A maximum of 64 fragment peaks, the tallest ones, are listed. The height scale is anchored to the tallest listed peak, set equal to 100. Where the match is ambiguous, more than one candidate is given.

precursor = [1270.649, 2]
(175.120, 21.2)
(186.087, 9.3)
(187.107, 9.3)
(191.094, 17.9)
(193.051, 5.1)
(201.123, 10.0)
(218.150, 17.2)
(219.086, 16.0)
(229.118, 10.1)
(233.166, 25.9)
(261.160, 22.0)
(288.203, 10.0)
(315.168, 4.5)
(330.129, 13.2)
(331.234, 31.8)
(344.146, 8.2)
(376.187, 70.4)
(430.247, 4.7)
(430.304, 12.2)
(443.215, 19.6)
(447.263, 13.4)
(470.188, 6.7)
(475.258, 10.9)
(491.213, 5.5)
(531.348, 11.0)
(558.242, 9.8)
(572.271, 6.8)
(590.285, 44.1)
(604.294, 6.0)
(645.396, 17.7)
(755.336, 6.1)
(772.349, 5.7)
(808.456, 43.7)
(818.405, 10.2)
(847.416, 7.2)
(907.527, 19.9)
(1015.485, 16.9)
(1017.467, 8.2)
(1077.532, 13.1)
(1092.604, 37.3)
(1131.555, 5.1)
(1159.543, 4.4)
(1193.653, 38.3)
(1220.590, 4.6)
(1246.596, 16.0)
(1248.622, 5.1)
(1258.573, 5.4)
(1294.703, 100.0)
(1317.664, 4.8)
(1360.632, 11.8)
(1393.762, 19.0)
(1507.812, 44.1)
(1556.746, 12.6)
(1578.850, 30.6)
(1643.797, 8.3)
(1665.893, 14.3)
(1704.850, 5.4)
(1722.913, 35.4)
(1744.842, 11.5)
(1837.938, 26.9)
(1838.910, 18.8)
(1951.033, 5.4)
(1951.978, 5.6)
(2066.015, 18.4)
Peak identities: 218.150 -> y2, 331.234 -> y3, 430.304 -> y4, 531.348 -> y5, 645.396 -> y6, 808.456 -> y7, 907.527 -> y8, 1092.604 -> y10, 1193.653 -> y11, 1294.703 -> y12, 1393.762 -> y13, 1507.812 -> y14, 1578.850 -> y15, 1665.893 -> y16, 1722.913 -> y17, 1837.938 -> y18, 1951.033 -> y19, 2066.015 -> y20, 261.160 -> b2, 376.187 -> b3, 475.258 -> b4, 590.285 -> b5, 818.405 -> b7, 1246.596 -> b12, 201.123 -> y2-NH3, 1131.555 -> y22-H2O^2, 572.271 -> b5-H2O, 1015.485 -> b10-H2O, 233.166 -> a2, 447.263 -> a4, 186.087 -> int(AN), 229.118 -> int(LD), 315.168 -> int(NVT), 330.129 -> int(DVD), 344.146 -> int(DLD), 443.215 -> int(LDVD)
Rank 1: FLDVDLDGSANVTTGQVYNTVIAK (secure, 99%)
Calculated monoisotopic mass: 2539.2806 Da
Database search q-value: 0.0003
Source protein: CTP synthase (pyrG, A0ABY3ZAP3)
Location: 84-107
Protein's organism: Streptomyces rimosus
Order not fixed by the main ion series: F1-L2, G15-Q16, A23-K24

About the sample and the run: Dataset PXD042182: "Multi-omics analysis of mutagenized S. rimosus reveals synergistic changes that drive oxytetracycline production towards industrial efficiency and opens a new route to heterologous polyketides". Derived from Streptomyces rimosus subsp. rimosus. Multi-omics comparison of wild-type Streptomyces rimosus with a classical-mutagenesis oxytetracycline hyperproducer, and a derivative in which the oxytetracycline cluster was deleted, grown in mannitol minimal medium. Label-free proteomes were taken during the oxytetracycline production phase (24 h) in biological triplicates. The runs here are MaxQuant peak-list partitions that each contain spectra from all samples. Recorded for this sample: material: cells. The sample was digested using trypsin. MS used: Q Exactive HF. Note that fragments of known charge are reported as if singly charged.